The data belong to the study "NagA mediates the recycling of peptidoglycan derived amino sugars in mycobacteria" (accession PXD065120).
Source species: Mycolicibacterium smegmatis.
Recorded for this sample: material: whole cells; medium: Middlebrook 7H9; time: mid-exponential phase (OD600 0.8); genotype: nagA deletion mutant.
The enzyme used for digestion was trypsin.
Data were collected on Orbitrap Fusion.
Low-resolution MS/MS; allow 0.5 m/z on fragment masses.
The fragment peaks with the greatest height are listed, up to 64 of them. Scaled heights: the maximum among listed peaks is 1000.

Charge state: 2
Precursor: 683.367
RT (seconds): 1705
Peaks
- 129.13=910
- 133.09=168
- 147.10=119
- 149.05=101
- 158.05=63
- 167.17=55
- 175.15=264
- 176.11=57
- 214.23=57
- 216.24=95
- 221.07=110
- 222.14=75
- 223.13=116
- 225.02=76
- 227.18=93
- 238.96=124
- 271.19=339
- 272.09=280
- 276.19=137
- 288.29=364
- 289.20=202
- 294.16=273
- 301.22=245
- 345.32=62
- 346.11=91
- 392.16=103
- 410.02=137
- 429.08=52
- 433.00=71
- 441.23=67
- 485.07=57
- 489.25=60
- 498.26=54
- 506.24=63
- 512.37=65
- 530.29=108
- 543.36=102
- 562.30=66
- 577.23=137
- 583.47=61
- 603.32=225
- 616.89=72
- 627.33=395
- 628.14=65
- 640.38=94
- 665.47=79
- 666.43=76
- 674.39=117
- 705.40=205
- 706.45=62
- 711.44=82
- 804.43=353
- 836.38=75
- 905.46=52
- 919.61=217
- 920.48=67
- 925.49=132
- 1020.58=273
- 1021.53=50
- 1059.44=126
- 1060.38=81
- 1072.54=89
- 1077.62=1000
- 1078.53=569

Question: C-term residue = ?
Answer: K, that is, lysine.

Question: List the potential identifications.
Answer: GVHFAQVPPSQAK
Confidence: confident

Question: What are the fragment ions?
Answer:
147.10,y1
346.11,y3
530.29,y5
627.33,y6
925.49,y9
1072.54,y10
294.16,b3
441.23,b4
640.38,b6
1020.58,b10
276.19,b3-H2O
129.13,a2
905.46,a9
674.39,prec-H2O++
628.14,y6 13C
1021.53,b10 13C

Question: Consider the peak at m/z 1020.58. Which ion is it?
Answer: For m/z 1020.58, the assignment is b10: the first 10 residues (GVHFAQVPPS), charge 1+.

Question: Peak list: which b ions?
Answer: b3, b4, b6 and b10.